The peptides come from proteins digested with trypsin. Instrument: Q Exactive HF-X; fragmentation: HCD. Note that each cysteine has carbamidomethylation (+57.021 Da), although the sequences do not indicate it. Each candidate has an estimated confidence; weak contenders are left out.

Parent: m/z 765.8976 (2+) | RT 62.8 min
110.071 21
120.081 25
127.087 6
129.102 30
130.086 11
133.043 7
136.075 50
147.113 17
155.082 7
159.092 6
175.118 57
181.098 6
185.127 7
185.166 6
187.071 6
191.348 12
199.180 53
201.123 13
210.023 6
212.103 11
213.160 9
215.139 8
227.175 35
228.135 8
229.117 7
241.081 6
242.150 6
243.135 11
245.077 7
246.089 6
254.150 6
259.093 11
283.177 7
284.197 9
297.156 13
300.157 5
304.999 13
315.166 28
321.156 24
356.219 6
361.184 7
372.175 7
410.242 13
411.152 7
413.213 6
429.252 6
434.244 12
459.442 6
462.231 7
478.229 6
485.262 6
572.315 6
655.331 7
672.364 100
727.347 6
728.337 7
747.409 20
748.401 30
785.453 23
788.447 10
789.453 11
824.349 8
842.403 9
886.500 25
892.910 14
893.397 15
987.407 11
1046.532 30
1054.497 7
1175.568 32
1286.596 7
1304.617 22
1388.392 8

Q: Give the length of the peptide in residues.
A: A total of 13 residues.

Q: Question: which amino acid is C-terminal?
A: Arginine, written R.

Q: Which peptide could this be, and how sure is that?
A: ILEECTLPLTGER 99%

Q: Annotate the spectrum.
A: immonium C(cam) = 133.043; y1 = 175.118; a2 = 199.180; b2 = 227.175; b3 = 356.219; y3 = 361.184; LEE internal = 372.175; y4 = 462.231; b4 = 485.262; y6 = 672.364; y7 = 785.453; y8 = 886.500; y9 = 1046.532; y10 = 1175.568; y11-H2O = 1286.596; y11 = 1304.617

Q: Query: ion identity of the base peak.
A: At m/z 672.364: y6, corresponding to the last 6 residues (PLTGER), charge 1+.